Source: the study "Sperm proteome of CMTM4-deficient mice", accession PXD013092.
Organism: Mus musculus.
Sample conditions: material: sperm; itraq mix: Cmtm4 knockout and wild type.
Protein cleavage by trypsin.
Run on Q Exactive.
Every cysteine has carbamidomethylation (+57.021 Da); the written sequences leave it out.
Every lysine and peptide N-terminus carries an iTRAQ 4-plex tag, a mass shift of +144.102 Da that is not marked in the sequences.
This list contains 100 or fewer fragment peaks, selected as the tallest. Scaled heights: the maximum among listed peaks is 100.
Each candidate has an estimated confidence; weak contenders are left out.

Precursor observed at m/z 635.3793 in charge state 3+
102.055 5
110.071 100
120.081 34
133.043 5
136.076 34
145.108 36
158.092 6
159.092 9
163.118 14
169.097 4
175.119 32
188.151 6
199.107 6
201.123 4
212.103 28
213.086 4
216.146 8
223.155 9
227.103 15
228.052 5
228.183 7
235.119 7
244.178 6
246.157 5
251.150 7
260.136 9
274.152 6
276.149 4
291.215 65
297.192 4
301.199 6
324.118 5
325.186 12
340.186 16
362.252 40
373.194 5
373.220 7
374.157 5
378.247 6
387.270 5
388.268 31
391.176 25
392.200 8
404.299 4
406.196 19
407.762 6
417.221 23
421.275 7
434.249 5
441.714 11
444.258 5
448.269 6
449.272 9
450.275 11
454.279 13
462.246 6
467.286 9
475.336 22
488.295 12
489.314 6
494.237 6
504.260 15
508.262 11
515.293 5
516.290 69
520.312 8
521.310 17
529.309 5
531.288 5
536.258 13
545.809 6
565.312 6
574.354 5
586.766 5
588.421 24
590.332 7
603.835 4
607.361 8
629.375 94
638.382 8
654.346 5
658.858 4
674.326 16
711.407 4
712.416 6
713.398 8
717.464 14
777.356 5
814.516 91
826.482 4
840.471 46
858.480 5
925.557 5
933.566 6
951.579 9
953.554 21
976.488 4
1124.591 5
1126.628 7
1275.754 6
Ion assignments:
y1 +K: 291.215
y2 +A: 362.252
y3 +L: 475.336
y4 +L: 588.421
y5 +E: 717.464
y6 +P: 814.516
y6^2+: 407.762
y7 +H: 951.579
y10 +PNI: 1275.754
y10^2+: 638.382
b1 +A: 216.146
b4 +SGG: 417.221
b5 +V: 516.290
b6 +L: 629.375
b8 +PN: 840.471
b9 +I: 953.554
b10^2+ +H: 545.809
b12^2+ +PE: 658.858
y7-18: 933.566
y7-18^2+: 467.286
a1: 188.151
a5: 488.295
a9: 925.557
internal PE-28: 199.107
internal PN: 212.103
internal IH-28: 223.155
internal PE: 227.103
internal HP: 235.119
internal IH: 251.150
internal LPN: 325.186
internal PEL: 340.186
internal PNIH: 462.246
imm E: 102.055
imm H: 110.071
cleaved tag: 145.108
Top hit: ASGGVLPNIHPELLAK, 99%
Molecular formula: C81[13C]6H146N22[15N]2O23
Precursor mass error: +1.4 ppm
Bond coverage: 12 of 15
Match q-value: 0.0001
From protein: Core histone macro-H2A.1 (Macroh2a1, Q9QZQ8)
Taxon: Mus musculus
Cleavage: one end was not made by the enzyme